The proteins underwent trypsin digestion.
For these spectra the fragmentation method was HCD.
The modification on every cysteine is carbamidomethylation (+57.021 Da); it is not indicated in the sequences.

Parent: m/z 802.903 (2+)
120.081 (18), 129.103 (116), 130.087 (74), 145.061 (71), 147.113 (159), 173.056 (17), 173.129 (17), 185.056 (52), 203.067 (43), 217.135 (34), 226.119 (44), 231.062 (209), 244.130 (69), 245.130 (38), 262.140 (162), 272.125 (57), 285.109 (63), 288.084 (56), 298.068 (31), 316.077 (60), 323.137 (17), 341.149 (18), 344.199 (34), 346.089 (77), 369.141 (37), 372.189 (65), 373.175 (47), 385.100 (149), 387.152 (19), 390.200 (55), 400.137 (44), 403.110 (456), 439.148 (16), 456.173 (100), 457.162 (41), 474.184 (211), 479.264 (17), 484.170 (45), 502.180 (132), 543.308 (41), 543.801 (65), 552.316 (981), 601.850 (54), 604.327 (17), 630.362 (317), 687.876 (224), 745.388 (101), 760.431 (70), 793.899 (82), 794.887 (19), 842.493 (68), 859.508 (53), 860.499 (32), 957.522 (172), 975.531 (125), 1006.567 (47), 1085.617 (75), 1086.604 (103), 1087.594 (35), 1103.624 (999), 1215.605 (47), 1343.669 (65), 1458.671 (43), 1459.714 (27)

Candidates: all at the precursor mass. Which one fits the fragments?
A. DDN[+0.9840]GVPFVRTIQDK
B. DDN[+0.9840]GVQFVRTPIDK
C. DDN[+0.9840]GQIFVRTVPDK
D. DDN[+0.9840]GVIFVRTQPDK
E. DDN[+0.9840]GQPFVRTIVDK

DDN[+0.9840]GVPFVRTIQDK, labeled A.

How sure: 99%
Peaks accounted for: 1103.624 is y9, 552.316 is y9 2+, 403.110 is b4, 630.362 is y11 2+, 687.876 is y12 2+, 474.184 is a5, 231.062 is b2, 262.140 is y2, 147.113 is y1, 385.100 is b4-H2O, 502.180 is b5, 129.103 is y1-H2O, 1086.604 is y9-NH3, 745.388 is y13 2+, 793.899 is p-H2O 2+, 346.089 is b3, 1085.617 is y9-H2O, 130.087 is y1-NH3, 145.061 is int. N[+0.9840]G-CO, 760.431 is y6, 244.130 is y2-H2O, 543.801 is y9-NH3 2+, 1343.669 is b12, 372.189 is y3-H2O, 272.125 is int. N[+0.9840]GV, 288.084 is int. DN[+0.9840]G, 390.200 is y3, 601.850 is y10 2+, 859.508 is y7, 1215.605 is b11, 1006.567 is y8, 373.175 is y3-NH3, 484.170 is b5-H2O, 203.067 is a2, 543.308 is y9-H2O 2+, 245.130 is int. PF, 344.199 is int. VPF, 217.135 is int. PF-CO, 387.152 is int. DN[+0.9840]GV, 120.081 is imm. F, 173.056 is int. N[+0.9840]G, 604.327 is y5